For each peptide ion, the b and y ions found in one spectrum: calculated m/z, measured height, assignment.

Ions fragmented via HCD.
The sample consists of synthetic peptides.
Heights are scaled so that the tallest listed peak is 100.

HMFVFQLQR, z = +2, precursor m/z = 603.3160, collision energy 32
175.1190 9 y_1
269.1067 55 b_2
303.1775 2 y_2
416.1751 10 b_3
416.2616 3 y_3
515.2435 5 b_4
544.3202 6 y_4
662.3119 1 b_5
691.3886 22 y_5
790.4570 23 y_6
903.4545 1 b_7
937.5254 100 y_7
1068.5659 48 y_8

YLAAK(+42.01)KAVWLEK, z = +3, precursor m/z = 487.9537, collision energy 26
147.1128 3 y_1
276.1554 3 y_2
277.1547 9 b_2
389.2395 2 y_3
522.3160 7 y_8(2+)
557.8346 12 y_9(2+)
575.3188 4 y_4
593.3531 100 y_10(2+)
593.8528 42 b_10(2+)
649.8952 25 y_11(2+)
674.3872 2 y_5
745.4243 5 y_6
873.5193 4 y_7

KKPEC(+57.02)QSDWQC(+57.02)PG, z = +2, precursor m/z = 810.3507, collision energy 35
173.0921 100 y_2
257.1972 12 b_2
333.1227 44 y_3
461.1813 2 y_4
483.2926 3 b_4
487.2240 3 b_8(2+)
580.2637 8 b_9(2+)
643.3232 3 b_5
644.2930 13 b_10(2+)
724.3083 7 b_11(2+)
771.3818 5 b_6
858.4138 2 b_7
973.4407 13 b_8
1159.5200 10 b_9
1287.5786 10 b_10
1447.6093 1 b_11

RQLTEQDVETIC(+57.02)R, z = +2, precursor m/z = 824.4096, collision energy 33
175.1190 40 y_1
285.1670 6 b_2
335.1496 7 y_2
398.2510 3 b_3
436.2170 5 b_7(2+)
448.2337 3 y_3
485.7513 2 b_8(2+)
499.2987 3 b_4
549.2814 35 y_4
550.2725 10 b_9(2+)
600.7964 2 b_10(2+)
628.3413 21 b_5
678.3239 6 y_5
737.3538 2 b_12(2+)
756.3999 10 b_6
777.3923 92 y_6
871.4268 100 b_7
892.4193 9 y_7
970.4952 13 b_8
1020.4778 18 y_8
1099.5378 36 b_9
1149.5205 6 y_9
1200.5854 16 b_10
1250.5681 11 y_10
1313.6696 12 b_11
1363.6522 15 y_11
1473.7002 12 b_12
1491.7108 21 y_12

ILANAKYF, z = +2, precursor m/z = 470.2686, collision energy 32
166.0863 57 y_1
227.1754 100 b_2
298.2125 9 b_3
329.1496 32 y_2
412.2554 3 b_4
457.2445 58 y_3
483.2926 6 b_5
528.2817 30 y_4
642.3246 31 y_5
713.3617 89 y_6
826.4457 32 y_7

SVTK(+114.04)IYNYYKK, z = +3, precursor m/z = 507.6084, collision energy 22
147.1128 1 y_1
187.1077 13 b_2
288.1554 1 b_3
438.2711 1 y_3
439.7240 2 y_6(2+)
496.2660 3 y_7(2+)
601.3344 2 y_4
617.3350 6 y_8(2+)
643.3774 1 b_5
667.8588 100 y_9(2+)
715.3774 3 y_5
717.3930 3 y_10(2+)
878.4407 2 y_6
991.5247 2 y_7

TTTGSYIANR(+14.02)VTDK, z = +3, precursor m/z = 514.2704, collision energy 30
147.1128 10 y_1
203.1026 24 b_2
262.1397 6 y_2
363.1874 6 y_3
409.2299 5 y_7(2+)
462.2558 2 y_4
465.7720 10 y_8(2+)
547.3036 15 y_9(2+)
590.8196 20 y_10(2+)
619.3304 48 y_11(2+)
669.8542 100 y_12(2+)
720.3781 14 y_13(2+)
746.4155 8 y_6
817.4526 30 y_7
930.5367 14 y_8
1093.6000 4 y_9

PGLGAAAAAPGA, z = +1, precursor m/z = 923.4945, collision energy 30
155.0815 7 b_2
244.1292 32 y_3
268.1656 14 b_3
315.1663 9 y_4
325.1870 14 b_4
396.2242 33 b_5
467.2613 52 b_6
538.2984 67 b_7
609.3355 100 b_8
680.3726 95 b_9

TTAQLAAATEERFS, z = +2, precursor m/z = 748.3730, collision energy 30
203.1026 33 b_2
253.1183 2 y_2
274.1397 3 b_3
402.1983 24 b_4
409.2194 9 y_3
515.2824 12 b_5
538.2620 15 y_4
586.3195 5 b_6
611.8068 1 y_11(2+)
622.3175 2 b_12(2+)
657.3566 4 b_7
667.3046 12 y_5
768.3522 32 y_6
839.3893 49 y_7
910.4265 75 y_8
981.4636 100 y_9
1094.5476 41 y_10
1222.6062 10 y_11
1243.6277 1 b_12
1293.6433 10 y_12

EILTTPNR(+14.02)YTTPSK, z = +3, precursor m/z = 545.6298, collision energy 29
147.1128 5 y_1
243.1339 14 b_2
331.1976 18 y_3
356.2180 1 b_3
432.2453 1 y_4
539.2880 72 y_9(2+)
589.8118 61 y_10(2+)
640.3357 100 y_11(2+)
696.3563 1 y_6
696.8777 84 y_12(2+)
753.4197 1 y_13(2+)
1077.5687 5 y_9

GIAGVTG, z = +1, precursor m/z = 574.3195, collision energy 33
171.1128 20 b_2
177.0870 59 y_2
242.1499 18 b_3
276.1554 14 y_3
299.1714 100 b_4
333.1768 10 y_4
398.2398 91 b_5
404.2140 23 y_5
499.2875 32 b_6

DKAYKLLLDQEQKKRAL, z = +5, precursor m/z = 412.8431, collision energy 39
132.1019 20 y_1
203.1390 7 y_2
244.1292 33 b_2
303.6659 3 b_5(2+)
308.2187 6 y_5(2+)
315.1663 33 b_3
359.2401 79 y_3
410.2385 3 y_10(3+)
416.7500 14 b_7(2+)
436.7693 12 y_7(2+)
478.2296 24 b_4
487.3351 100 y_4
500.7986 12 y_8(2+)
558.3120 39 y_9(2+)
606.3246 22 b_5
614.8541 12 y_10(2+)
615.4301 62 y_5
671.3961 6 y_11(2+)
719.4086 29 b_6
743.4886 35 y_6
832.4927 6 b_7
872.5312 21 y_7
873.5173 6 y_14(2+)